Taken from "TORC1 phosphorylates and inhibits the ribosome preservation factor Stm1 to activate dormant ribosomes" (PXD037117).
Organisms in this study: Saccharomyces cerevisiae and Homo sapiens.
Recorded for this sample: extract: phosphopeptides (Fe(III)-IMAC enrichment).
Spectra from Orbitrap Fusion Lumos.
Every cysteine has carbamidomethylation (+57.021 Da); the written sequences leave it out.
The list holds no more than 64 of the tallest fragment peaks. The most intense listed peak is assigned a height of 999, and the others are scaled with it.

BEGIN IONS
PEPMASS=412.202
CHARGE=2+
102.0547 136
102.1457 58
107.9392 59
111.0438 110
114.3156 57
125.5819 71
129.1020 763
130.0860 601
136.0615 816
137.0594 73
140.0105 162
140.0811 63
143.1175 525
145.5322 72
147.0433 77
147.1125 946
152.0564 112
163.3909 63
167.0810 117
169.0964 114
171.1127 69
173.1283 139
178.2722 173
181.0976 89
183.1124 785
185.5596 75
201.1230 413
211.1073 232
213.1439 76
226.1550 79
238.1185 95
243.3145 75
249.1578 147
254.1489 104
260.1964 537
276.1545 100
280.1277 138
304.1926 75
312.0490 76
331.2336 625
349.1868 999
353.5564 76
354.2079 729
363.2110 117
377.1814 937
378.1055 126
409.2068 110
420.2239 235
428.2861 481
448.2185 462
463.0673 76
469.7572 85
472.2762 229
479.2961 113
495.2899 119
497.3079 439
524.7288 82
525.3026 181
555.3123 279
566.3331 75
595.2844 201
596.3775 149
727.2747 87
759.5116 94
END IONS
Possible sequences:
1. EVS[Phospho]PALK (99%)
Elemental formula: C33H59N8O14P; Monoisotopic mass: 822.3888 Da; Intensity explained: 38%; Cleavages seen: 5 of 6; Order not fixed by the main ion series: E1-V2
Assigned peaks:
| m/z | ion |
|---|---|
| 147.1125 | y1 |
| 129.1020 | y1-H2O |
| 331.2336 | y3 |
| 130.0860 | y1-NH3 |
| 260.1964 | y2 |
| 428.2861 | y4 |
| 497.3079 | y5-H3PO4 |
| 201.1230 | a2 |
| 211.1073 | b2-H2O |
| 595.2844 | y5 |
| 596.3775 | y6-H3PO4 |
| 249.1578 | y5-H3PO4²⁺ |
| 102.0547 | a1 |
| 378.1055 | b3-H2O |
| 363.2110 | parent-H3PO4²⁺ |